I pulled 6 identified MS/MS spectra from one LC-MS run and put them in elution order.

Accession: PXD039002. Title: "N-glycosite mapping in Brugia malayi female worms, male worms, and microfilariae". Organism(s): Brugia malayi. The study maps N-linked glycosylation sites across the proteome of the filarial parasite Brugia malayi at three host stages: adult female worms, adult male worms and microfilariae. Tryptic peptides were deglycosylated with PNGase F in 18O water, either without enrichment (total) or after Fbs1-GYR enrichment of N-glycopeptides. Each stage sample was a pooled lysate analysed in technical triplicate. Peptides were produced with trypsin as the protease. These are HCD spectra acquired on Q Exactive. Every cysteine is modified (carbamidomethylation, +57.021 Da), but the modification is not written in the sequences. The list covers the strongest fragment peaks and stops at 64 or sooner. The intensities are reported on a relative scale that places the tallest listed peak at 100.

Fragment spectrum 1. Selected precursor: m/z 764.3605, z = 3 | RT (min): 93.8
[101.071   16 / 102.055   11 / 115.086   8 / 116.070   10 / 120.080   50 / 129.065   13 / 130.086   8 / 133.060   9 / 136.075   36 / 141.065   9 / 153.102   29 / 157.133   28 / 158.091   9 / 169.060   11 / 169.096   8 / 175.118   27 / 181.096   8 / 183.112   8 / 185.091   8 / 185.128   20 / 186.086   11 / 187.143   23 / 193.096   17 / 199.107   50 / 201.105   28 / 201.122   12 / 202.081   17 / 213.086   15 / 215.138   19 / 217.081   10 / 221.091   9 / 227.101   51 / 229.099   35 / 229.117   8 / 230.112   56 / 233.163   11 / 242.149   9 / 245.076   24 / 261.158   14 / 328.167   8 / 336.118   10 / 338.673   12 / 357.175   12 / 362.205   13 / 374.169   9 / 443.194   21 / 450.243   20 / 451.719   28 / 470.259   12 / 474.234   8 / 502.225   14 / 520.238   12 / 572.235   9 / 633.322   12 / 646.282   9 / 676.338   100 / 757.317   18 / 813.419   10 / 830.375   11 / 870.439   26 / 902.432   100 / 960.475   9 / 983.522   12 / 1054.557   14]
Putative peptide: ALGYDLPMVDEGQPEPEFQR, fairly high
Modifications: none
Molecular formula: C101H151N25O34S
Share of listed intensity explained: 45%
Bond coverage: 9 of 19
Protein match: BMA-SPC-1 (Bma-spc-1, A0A0H5S2L4)
Protein's organism: Brugia malayi
Interpreted peaks:
[101.071   16 = imm Q / 102.055   11 = imm E / 115.086   8 = none / 116.070   10 = none / 120.080   50 = imm F / 129.065   13 = none / 130.086   8 = none / 133.060   9 = none / 136.075   36 = imm Y / 141.065   9 = none / 153.102   29 = none / 157.133   28 = a(2) / 158.091   9 = y(1)-NH3 / 169.060   11 = none / 169.096   8 = none / 175.118   27 = y(1) / 181.096   8 = none / 183.112   8 = none / 185.091   8 = none / 185.128   20 = b(2) / 186.086   11 = none / 187.143   23 = none / 193.096   17 = none / 199.107   50 = none / 201.105   28 = none / 201.122   12 = none / 202.081   17 = none / 213.086   15 = none / 215.138   19 = none / 217.081   10 = none / 221.091   9 = none / 227.101   51 = none / 229.099   35 = none / 229.117   8 = none / 230.112   56 = none / 233.163   11 = none / 242.149   9 = b(3) / 245.076   24 = none / 261.158   14 = none / 328.167   8 = int. PMV / 336.118   10 = int. GYD / 338.673   12 = y(5) 2+ / 357.175   12 = none / 362.205   13 = none / 374.169   9 = int. PEF / 443.194   21 = int. PMVD / 450.243   20 = y(3) / 451.719   28 = y(7) 2+ / 470.259   12 = none / 474.234   8 = none / 502.225   14 = b(5)-H2O / 520.238   12 = b(5) / 572.235   9 = int. PMVDE / 633.322   12 = b(6) / 646.282   9 = none / 676.338   100 = y(5) / 757.317   18 = none / 813.419   10 = none / 830.375   11 = none / 870.439   26 = none / 902.432   100 = y(7) / 960.475   9 = b(9) / 983.522   12 = none / 1054.557   14 = none]

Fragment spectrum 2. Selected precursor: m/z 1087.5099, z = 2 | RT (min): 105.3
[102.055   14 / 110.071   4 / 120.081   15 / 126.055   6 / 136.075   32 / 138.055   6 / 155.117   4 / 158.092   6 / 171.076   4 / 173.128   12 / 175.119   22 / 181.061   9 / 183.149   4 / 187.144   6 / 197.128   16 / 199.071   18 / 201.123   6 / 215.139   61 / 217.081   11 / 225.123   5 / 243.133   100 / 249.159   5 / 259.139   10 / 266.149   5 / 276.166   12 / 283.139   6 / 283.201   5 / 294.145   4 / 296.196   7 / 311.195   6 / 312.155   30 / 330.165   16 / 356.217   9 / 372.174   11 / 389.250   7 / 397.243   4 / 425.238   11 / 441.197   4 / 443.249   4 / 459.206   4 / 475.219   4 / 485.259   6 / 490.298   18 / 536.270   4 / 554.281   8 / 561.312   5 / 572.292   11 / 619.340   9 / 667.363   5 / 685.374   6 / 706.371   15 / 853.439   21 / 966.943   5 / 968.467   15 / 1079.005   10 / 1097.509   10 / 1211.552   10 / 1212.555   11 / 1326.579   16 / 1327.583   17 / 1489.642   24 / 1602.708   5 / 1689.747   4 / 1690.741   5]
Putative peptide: LEIESLYDNEDFSETLTR, high
Modifications: none
Molecular formula: C94H144N22O37
Share of listed intensity explained: 82%
Bond coverage: 16 of 17
Protein match: Endoplasmic reticulum chaperone BIP (Bm13661, A0A0H5S5G0)
Protein's organism: Brugia malayi
Interpreted peaks:
[102.055   14 = imm E / 110.071   4 = none / 120.081   15 = imm F / 126.055   6 = none / 136.075   32 = imm Y / 138.055   6 = none / 155.117   4 = none / 158.092   6 = y(1)-NH3 / 171.076   4 = none / 173.128   12 = int. SL-CO / 175.119   22 = y(1) / 181.061   9 = none / 183.149   4 = none / 187.144   6 = none / 197.128   16 = none / 199.071   18 = int. ES-H2O / 201.123   6 = int. SL / 215.139   61 = a(2) / 217.081   11 = int. ES / 225.123   5 = b(2)-H2O / 243.133   100 = b(2) / 249.159   5 = none / 259.139   10 = y(2)-NH3 / 266.149   5 = none / 276.166   12 = y(2) / 283.139   6 = none / 283.201   5 = none / 294.145   4 = none / 296.196   7 = none / 311.195   6 = none / 312.155   30 = int. IES-H2O / 330.165   16 = int. IES / 356.217   9 = b(3) / 372.174   11 = int. EIE / 389.250   7 = y(3) / 397.243   4 = none / 425.238   11 = none / 441.197   4 = none / 443.249   4 = int. IESL / 459.206   4 = int. EIES / 475.219   4 = none / 485.259   6 = b(4) / 490.298   18 = y(4) / 536.270   4 = none / 554.281   8 = b(5)-H2O / 561.312   5 = none / 572.292   11 = b(5) / 619.340   9 = y(5) / 667.363   5 = b(6)-H2O / 685.374   6 = b(6) / 706.371   15 = y(6) / 853.439   21 = y(7) / 966.943   5 = none / 968.467   15 = y(8) / 1079.005   10 = precursor-NH3 2+ / 1097.509   10 = y(9) / 1211.552   10 = y(10) / 1212.555   11 = y(10) isotope / 1326.579   16 = y(11) / 1327.583   17 = y(11) isotope / 1489.642   24 = y(12) / 1602.708   5 = none / 1689.747   4 = y(14) / 1690.741   5 = y(14) isotope]

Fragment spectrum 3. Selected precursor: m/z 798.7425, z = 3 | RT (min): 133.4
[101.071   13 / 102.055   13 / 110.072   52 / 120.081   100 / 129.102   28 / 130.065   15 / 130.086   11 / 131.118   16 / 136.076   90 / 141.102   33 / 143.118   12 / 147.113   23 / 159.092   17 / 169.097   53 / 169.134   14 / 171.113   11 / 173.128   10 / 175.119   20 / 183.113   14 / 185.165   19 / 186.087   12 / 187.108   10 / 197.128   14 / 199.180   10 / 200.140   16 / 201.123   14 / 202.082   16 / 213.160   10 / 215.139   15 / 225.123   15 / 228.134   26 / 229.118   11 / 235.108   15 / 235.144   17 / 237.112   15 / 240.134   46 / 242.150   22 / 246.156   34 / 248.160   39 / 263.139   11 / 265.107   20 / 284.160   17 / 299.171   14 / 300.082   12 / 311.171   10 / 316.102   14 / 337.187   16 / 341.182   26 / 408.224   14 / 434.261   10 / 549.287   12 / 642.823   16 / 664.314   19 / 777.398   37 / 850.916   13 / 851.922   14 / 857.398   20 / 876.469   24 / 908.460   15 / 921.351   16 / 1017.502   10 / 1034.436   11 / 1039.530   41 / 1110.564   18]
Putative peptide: LQESDGLNLSNLAYVIDDSVTK, high
Modifications: none
Molecular formula: C103H168N26O39
Share of listed intensity explained: 33%
Bond coverage: 11 of 21
Interpreted peaks:
[101.071   13 = imm Q / 102.055   13 = imm E / 110.072   52 = none / 120.081   100 = none / 129.102   28 = y(1)-H2O / 130.065   15 = none / 130.086   11 = y(1)-NH3 / 131.118   16 = none / 136.076   90 = imm Y / 141.102   33 = none / 143.118   12 = none / 147.113   23 = y(1) / 159.092   17 = none / 169.097   53 = none / 169.134   14 = none / 171.113   11 = none / 173.128   10 = none / 175.119   20 = none / 183.113   14 = none / 185.165   19 = none / 186.087   12 = none / 187.108   10 = none / 197.128   14 = none / 199.180   10 = none / 200.140   16 = none / 201.123   14 = none / 202.082   16 = none / 213.160   10 = none / 215.139   15 = none / 225.123   15 = b(2)-NH3 / 228.134   26 = none / 229.118   11 = none / 235.108   15 = none / 235.144   17 = none / 237.112   15 = none / 240.134   46 = none / 242.150   22 = b(2) / 246.156   34 = none / 248.160   39 = y(2) / 263.139   11 = none / 265.107   20 = none / 284.160   17 = none / 299.171   14 = int. NLA / 300.082   12 = none / 311.171   10 = none / 316.102   14 = none / 337.187   16 = none / 341.182   26 = none / 408.224   14 = none / 434.261   10 = y(4) / 549.287   12 = y(5) / 642.823   16 = none / 664.314   19 = y(6) / 777.398   37 = y(7) / 850.916   13 = none / 851.922   14 = none / 857.398   20 = b(8) / 876.469   24 = y(8) / 908.460   15 = none / 921.351   16 = none / 1017.502   10 = none / 1034.436   11 = none / 1039.530   41 = y(9) / 1110.564   18 = y(10)]

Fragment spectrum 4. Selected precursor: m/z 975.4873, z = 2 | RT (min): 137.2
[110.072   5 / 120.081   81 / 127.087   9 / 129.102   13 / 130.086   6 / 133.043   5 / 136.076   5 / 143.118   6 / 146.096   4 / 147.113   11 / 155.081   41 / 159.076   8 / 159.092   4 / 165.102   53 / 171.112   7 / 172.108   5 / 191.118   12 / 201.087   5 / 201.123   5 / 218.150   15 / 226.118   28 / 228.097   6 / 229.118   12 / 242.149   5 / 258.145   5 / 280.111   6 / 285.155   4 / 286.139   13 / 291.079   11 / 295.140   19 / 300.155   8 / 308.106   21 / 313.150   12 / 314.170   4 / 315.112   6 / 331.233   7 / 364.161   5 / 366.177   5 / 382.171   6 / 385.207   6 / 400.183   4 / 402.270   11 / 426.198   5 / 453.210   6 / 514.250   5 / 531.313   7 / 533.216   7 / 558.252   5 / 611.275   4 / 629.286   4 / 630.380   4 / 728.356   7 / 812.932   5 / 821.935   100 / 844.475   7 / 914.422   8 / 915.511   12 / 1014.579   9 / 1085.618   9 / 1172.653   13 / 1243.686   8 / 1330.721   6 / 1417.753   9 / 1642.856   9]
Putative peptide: FCPGASSASAVADVVEALAK, high
Modifications: only the fixed ones
Molecular formula: C84H136N22O29S
Share of listed intensity explained: 75%
Bond coverage: 15 of 19
Interpreted peaks:
[110.072   5 = none / 120.081   81 = imm F / 127.087   9 = int. PG-CO / 129.102   13 = y(1)-H2O / 130.086   6 = y(1)-NH3 / 133.043   5 = imm C(cam) / 136.076   5 = none / 143.118   6 = int. AV-CO / 146.096   4 = none / 147.113   11 = y(1) / 155.081   41 = int. PG / 159.076   8 = int. AS / 159.092   4 = none / 165.102   53 = none / 171.112   7 = int. AV / 172.108   5 = none / 191.118   12 = none / 201.087   5 = int. EA / 201.123   5 = y(2)-NH3 / 218.150   15 = y(2) / 226.118   28 = int. PGA / 228.097   6 = none / 229.118   12 = int. VE / 242.149   5 = int. AVA / 258.145   5 = int. SAV / 280.111   6 = a(2) / 285.155   4 = none / 286.139   13 = int. VAD / 291.079   11 = none / 295.140   19 = none / 300.155   8 = int. VEA / 308.106   21 = b(2) / 313.150   12 = int. PGAS / 314.170   4 = int. DVV / 315.112   6 = int. CPG / 331.233   7 = y(3) / 364.161   5 = none / 366.177   5 = none / 382.171   6 = none / 385.207   6 = int. VADV / 400.183   4 = int. PGASS / 402.270   11 = y(4) / 426.198   5 = none / 453.210   6 = none / 514.250   5 = none / 531.313   7 = y(5) / 533.216   7 = b(5) / 558.252   5 = none / 611.275   4 = none / 629.286   4 = none / 630.380   4 = y(6) / 728.356   7 = none / 812.932   5 = y(18)-H2O 2+ / 821.935   100 = y(18) 2+ / 844.475   7 = y(8) / 914.422   8 = none / 915.511   12 = y(9) / 1014.579   9 = y(10) / 1085.618   9 = y(11) / 1172.653   13 = y(12) / 1243.686   8 = y(13) / 1330.721   6 = y(14) / 1417.753   9 = y(15) / 1642.856   9 = y(18)]

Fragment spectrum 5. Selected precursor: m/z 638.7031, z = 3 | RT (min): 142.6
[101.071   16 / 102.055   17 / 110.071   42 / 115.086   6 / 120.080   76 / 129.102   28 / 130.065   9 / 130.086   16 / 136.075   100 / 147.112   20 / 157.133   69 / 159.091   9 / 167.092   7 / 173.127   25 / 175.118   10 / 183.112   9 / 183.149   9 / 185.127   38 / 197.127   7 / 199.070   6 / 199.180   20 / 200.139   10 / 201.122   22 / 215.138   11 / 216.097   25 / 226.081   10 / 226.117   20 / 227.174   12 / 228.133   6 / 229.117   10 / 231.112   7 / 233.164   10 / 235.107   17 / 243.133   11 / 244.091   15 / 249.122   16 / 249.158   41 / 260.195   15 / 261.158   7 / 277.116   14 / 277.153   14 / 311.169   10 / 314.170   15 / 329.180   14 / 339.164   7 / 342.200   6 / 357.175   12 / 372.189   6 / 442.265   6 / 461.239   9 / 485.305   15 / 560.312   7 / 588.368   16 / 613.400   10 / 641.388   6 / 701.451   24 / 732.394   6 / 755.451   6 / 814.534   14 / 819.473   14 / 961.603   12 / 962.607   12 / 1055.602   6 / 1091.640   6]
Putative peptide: YLENILIDIVDKPQIK, fairly high
Modifications: none
Molecular formula: C89H148N20O26
Share of listed intensity explained: 32%
Bond coverage: 7 of 15
Protein match: BMA-PUF-12, isoform c (Bma-puf-12, A0A1P6CCZ7)
Protein's organism: Brugia malayi
Interpreted peaks:
[101.071   16 = imm Q / 102.055   17 = imm E / 110.071   42 = none / 115.086   6 = none / 120.080   76 = none / 129.102   28 = y(1)-H2O / 130.065   9 = none / 130.086   16 = y(1)-NH3 / 136.075   100 = imm Y / 147.112   20 = y(1) / 157.133   69 = none / 159.091   9 = none / 167.092   7 = none / 173.127   25 = none / 175.118   10 = none / 183.112   9 = none / 183.149   9 = none / 185.127   38 = none / 197.127   7 = none / 199.070   6 = none / 199.180   20 = none / 200.139   10 = none / 201.122   22 = none / 215.138   11 = none / 216.097   25 = none / 226.081   10 = none / 226.117   20 = none / 227.174   12 = none / 228.133   6 = none / 229.117   10 = none / 231.112   7 = none / 233.164   10 = none / 235.107   17 = none / 243.133   11 = none / 244.091   15 = none / 249.122   16 = none / 249.158   41 = a(2) / 260.195   15 = y(2) / 261.158   7 = none / 277.116   14 = none / 277.153   14 = b(2) / 311.169   10 = none / 314.170   15 = none / 329.180   14 = none / 339.164   7 = int. LEN-H2O / 342.200   6 = int. LID / 357.175   12 = int. LEN / 372.189   6 = none / 442.265   6 = none / 461.239   9 = none / 485.305   15 = y(4) / 560.312   7 = none / 588.368   16 = none / 613.400   10 = y(5) / 641.388   6 = y(11) 2+ / 701.451   24 = none / 732.394   6 = none / 755.451   6 = none / 814.534   14 = none / 819.473   14 = y(14) 2+ / 961.603   12 = none / 962.607   12 = none / 1055.602   6 = y(9) / 1091.640   6 = none]
Another precursor seems to contribute: ALEFIISQILK, charge 2, m/z 637.89; its peaks: 185.127 -> b(2); 314.170 -> b(3); 461.239 -> b(4); 588.368 -> y(5); 701.451 -> y(6); 814.534 -> y(7); 961.603 -> y(8)

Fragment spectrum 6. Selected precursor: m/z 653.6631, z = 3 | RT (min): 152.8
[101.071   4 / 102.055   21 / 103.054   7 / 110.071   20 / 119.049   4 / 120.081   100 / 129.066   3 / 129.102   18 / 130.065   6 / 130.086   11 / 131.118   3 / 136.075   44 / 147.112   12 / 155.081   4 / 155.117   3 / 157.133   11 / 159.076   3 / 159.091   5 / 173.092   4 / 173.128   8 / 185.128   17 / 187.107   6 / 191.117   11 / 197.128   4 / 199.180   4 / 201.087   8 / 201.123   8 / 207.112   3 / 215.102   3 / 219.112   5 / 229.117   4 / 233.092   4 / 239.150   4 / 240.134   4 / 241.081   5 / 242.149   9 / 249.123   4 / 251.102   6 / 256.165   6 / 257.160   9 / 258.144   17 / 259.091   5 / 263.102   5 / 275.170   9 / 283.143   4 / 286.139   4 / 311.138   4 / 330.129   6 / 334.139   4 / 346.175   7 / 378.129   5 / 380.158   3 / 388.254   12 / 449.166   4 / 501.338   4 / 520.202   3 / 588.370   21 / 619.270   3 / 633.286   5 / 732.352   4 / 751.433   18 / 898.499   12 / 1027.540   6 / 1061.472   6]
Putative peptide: IAAFDDVAEEFYSIIQK, high
Modifications: none
Molecular formula: C91H135N19O29
Share of listed intensity explained: 82%
Bond coverage: 12 of 16
Protein match: Replication protein A subunit (Bma-sdz-24, A0A0I9N989)
Protein's organism: Brugia malayi
Interpreted peaks:
[101.071   4 = imm Q / 102.055   21 = imm E / 103.054   7 = none / 110.071   20 = none / 119.049   4 = none / 120.081   100 = imm F / 129.066   3 = none / 129.102   18 = y(1)-H2O / 130.065   6 = none / 130.086   11 = y(1)-NH3 / 131.118   3 = none / 136.075   44 = imm Y / 147.112   12 = y(1) / 155.081   4 = none / 155.117   3 = none / 157.133   11 = a(2) / 159.076   3 = none / 159.091   5 = none / 173.092   4 = int. AE-CO / 173.128   8 = int. SI-CO / 185.128   17 = b(2) / 187.107   6 = int. DV-CO / 191.117   11 = int. AF-CO / 197.128   4 = none / 199.180   4 = none / 201.087   8 = int. AE / 201.123   8 = int. SI / 207.112   3 = none / 215.102   3 = int. DV / 219.112   5 = int. AF / 229.117   4 = none / 233.092   4 = int. YS-H2O / 239.150   4 = none / 240.134   4 = none / 241.081   5 = int. EE-H2O / 242.149   9 = int. IQ / 249.123   4 = none / 251.102   6 = int. YS / 256.165   6 = b(3) / 257.160   9 = y(2)-H2O / 258.144   17 = y(2)-NH3 / 259.091   5 = int. EE / 263.102   5 = int. FD / 275.170   9 = y(2) / 283.143   4 = int. FY-CO / 286.139   4 = int. DVA / 311.138   4 = int. FY / 330.129   6 = int. DDV / 334.139   4 = int. AFD / 346.175   7 = none / 378.129   5 = int. FDD / 380.158   3 = none / 388.254   12 = y(3) / 449.166   4 = int. AFDD / 501.338   4 = y(4) / 520.202   3 = none / 588.370   21 = y(5) / 619.270   3 = none / 633.286   5 = b(6) / 732.352   4 = b(7) / 751.433   18 = y(6) / 898.499   12 = y(7) / 1027.540   6 = y(8) / 1061.472   6 = b(10)]